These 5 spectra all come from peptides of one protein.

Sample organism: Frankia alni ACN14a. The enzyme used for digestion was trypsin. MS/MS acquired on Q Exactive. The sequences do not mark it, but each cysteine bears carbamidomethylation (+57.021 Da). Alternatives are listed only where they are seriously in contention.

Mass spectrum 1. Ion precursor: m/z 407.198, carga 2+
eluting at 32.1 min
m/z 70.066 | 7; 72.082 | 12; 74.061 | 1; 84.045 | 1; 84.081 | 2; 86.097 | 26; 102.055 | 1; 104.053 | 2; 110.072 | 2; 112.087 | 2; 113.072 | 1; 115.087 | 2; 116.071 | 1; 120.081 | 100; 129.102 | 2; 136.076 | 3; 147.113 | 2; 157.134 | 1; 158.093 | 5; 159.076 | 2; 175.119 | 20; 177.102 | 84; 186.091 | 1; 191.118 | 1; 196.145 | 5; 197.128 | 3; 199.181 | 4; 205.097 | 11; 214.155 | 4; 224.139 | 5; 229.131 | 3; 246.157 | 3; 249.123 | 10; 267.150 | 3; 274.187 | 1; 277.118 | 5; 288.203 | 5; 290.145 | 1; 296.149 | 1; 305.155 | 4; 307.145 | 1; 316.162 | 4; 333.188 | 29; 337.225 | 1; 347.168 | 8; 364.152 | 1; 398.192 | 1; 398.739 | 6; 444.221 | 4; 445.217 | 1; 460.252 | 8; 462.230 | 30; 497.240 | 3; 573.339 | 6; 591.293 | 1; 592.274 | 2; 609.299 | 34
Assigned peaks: 120.081 = imm F, 177.102 = a2, 609.299 = y5, 462.230 = y4, 333.188 = y3, 175.119 = y1, 205.097 = b2, 249.123 = int. FE-CO, 277.118 = int. FE, 158.093 = y1-NH3, 444.221 = y4-H2O, 316.162 = y3-NH3, 305.155 = y5++, 229.131 = y2-NH3, 246.157 = y2, 112.087 = imm R-NH3, 159.076 = int. SA, 592.274 = y5-NH3, 296.149 = y5-H2O++, 102.055 = imm E, 398.192 = parent-H2O++, 591.293 = y5-H2O, 364.152 = int. FES, 84.045 = imm E-H2O
Assignment: GFFESAR
Estimated confidence: confident, 99%

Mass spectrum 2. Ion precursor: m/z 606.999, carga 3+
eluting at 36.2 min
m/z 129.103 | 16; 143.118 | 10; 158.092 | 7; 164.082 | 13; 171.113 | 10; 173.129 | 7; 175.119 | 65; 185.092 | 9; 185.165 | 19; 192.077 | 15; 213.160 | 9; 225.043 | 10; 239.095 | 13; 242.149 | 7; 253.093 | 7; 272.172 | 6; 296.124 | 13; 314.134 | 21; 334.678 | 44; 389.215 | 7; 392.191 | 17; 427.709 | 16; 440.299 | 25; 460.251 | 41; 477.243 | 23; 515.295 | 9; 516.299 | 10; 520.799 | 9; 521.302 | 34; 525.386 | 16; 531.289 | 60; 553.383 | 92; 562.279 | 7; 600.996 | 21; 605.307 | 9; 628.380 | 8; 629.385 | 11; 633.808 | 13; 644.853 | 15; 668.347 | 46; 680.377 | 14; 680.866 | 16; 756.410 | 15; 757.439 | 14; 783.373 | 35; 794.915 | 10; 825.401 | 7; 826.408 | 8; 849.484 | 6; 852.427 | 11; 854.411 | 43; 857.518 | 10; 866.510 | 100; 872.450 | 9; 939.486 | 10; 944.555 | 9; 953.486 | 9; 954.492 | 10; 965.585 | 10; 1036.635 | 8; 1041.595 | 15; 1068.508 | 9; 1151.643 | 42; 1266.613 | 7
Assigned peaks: 866.510 = b8, 553.383 = b5, 175.119 = y1, 531.289 = y5, 668.347 = y6, 334.678 = y6++, 854.411 = y8, 1151.643 = b11, 460.251 = y4, 783.373 = y7, 440.299 = b4, 477.243 = y9++, 600.996 = parent-H2O+++, 314.134 = int. PTD, 185.165 = int. LV-CO, 392.191 = y7++, 427.709 = y8++, 525.386 = a5, 644.853 = b12++, 680.377 = b13++, 296.124 = int. PTD-H2O, 633.808 = y12++, 954.492 = y9 13C, 965.585 = b9, 171.113 = int. VA, 143.118 = int. VA-CO, 953.486 = y9, 1068.508 = y10, 213.160 = int. LV, 242.149 = int. AAV, 1266.613 = y12, 389.215 = y3, 158.092 = y1-NH3, 253.093 = int. DH, 849.484 = b8-NH3
Assignment: RALVLPTDVADHAAVDR
Estimated confidence: confident, 99%

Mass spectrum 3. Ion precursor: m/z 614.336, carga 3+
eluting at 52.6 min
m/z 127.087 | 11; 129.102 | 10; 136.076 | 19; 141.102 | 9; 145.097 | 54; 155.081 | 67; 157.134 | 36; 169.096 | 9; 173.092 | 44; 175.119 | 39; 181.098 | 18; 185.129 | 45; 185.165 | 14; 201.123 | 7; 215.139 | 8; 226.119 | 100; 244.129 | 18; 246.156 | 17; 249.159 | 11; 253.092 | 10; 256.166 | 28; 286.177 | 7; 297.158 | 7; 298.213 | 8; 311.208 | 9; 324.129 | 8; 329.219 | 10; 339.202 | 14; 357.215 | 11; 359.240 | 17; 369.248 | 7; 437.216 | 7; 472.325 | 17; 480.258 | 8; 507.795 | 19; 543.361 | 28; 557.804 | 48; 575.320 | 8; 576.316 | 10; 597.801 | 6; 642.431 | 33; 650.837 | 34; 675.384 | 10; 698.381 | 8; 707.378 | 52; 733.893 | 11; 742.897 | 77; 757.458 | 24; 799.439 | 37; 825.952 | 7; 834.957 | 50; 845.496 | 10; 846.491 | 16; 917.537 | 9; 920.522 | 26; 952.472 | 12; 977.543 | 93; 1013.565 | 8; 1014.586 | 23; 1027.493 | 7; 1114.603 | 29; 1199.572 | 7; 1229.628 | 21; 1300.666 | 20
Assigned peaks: 226.119 = b3-H2O, 977.543 = y9, 742.897 = y14++, 155.081 = b2-H2O, 145.097 = a2, 707.378 = y13++, 834.957 = y16++, 557.804 = y10++, 185.129 = int. AL, 173.092 = b2, 175.119 = y1, 799.439 = y15++, 157.134 = int. AL-CO, 650.837 = y12++, 642.431 = y6, 1114.603 = y10, 543.361 = y5, 256.166 = int. ALA, 920.522 = y8, 757.458 = y7, 1229.628 = y11, 1300.666 = y12, 136.076 = imm Y, 244.129 = b3, 472.325 = y4, 246.156 = y2, 359.240 = y3, 339.202 = b4-H2O, 357.215 = b4, 733.893 = y14-H2O++, 253.092 = int. DH, 329.219 = a4, 298.213 = int. LAL, 324.129 = int. ADH, 1199.572 = b12, 825.952 = y16-H2O++, 437.216 = int. LADH, 369.248 = int. ALAL, 286.177 = int. TAL
Assignment: ATALALADHGYDVALLAR
Estimated confidence: confident, 99%

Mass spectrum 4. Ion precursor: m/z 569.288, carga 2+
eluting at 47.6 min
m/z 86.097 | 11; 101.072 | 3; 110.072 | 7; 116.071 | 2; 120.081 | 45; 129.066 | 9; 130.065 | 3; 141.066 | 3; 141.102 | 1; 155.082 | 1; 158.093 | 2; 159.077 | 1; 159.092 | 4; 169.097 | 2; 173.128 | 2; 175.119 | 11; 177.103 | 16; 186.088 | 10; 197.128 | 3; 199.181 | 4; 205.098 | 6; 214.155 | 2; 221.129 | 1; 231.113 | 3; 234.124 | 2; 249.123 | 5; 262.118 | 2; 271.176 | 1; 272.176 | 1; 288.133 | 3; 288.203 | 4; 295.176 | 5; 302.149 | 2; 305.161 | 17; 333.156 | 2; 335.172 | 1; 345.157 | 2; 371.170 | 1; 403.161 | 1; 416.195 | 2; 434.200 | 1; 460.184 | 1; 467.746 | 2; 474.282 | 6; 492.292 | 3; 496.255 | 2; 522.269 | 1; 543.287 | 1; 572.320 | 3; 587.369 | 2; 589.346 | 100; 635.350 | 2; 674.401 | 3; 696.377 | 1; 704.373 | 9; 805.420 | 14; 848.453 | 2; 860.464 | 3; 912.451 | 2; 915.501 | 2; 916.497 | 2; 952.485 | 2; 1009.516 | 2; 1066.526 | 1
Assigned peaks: 589.346 = y5, 120.081 = imm F, 305.161 = a4, 177.103 = int. GF-CO, 805.420 = y7, 86.097 = imm L/I, 175.119 = y1, 186.088 = b3, 129.066 = b2, 704.373 = y6, 474.282 = y4-H2O, 205.098 = int. GF, 249.123 = int. FT, 295.176 = y5++, 288.203 = y2, 231.113 = int. FT-H2O, 572.320 = y5-NH3, 101.072 = a2, 492.292 = y4, 262.118 = int. GGF, 496.255 = y9-H2O++, 1009.516 = y9, 333.156 = b4, 467.746 = y8-H2O++, 158.093 = a3, 302.149 = int. PGF, 416.195 = b5-H2O, 952.485 = y8, 155.082 = int. PG, 221.129 = int. FT-CO, 1066.526 = y10, 434.200 = b5, 271.176 = y2-NH3
Assignment: AGGFTDPGFLR
Estimated confidence: confident, 99%

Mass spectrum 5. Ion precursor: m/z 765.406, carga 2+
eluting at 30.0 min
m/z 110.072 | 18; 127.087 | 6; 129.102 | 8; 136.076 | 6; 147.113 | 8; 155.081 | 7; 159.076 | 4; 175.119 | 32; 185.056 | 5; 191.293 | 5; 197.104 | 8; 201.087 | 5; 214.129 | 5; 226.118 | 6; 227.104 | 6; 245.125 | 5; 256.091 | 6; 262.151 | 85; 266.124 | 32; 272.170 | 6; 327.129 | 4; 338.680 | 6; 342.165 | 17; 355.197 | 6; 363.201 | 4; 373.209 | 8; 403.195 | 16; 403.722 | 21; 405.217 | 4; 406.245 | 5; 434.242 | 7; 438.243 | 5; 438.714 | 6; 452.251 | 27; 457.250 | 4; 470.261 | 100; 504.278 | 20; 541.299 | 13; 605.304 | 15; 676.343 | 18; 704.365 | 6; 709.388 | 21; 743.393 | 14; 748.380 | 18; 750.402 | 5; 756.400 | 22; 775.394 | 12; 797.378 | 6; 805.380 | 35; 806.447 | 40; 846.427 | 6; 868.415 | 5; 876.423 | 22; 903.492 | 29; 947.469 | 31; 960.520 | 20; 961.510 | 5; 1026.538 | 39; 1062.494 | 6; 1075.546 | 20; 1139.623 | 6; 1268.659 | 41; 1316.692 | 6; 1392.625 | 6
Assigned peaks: 262.151 = y2, 1268.659 = b13, 1026.538 = b11, 175.119 = y1, 947.469 = y9, 756.400 = parent-H2O++, 1075.546 = y10, 504.278 = y4, 775.394 = y7, 197.104 = b2-NH3, 704.365 = y6, 1316.692 = y13, 846.427 = y8, 1139.623 = b12, 214.129 = b2, 438.243 = b5-NH3, 245.125 = y2-NH3, 405.217 = b9-NH3++
Assignment: GRAGLQTAAAEIESR
Estimated confidence: confident, 99%

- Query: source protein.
  Short-chain dehydrogenase/reductase (FRAAL3477, Q0RK39).

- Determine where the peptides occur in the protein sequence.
  ATALALADHGYDVALLAR (30-47), GRAGLQTAAAEIESR (48-62), RALVLPTDVADHAAVDR (65-81), GFFESAR (173-179), AGGFTDPGFLR (308-318).

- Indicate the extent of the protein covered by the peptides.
  68 of 360 residues; coverage 19%.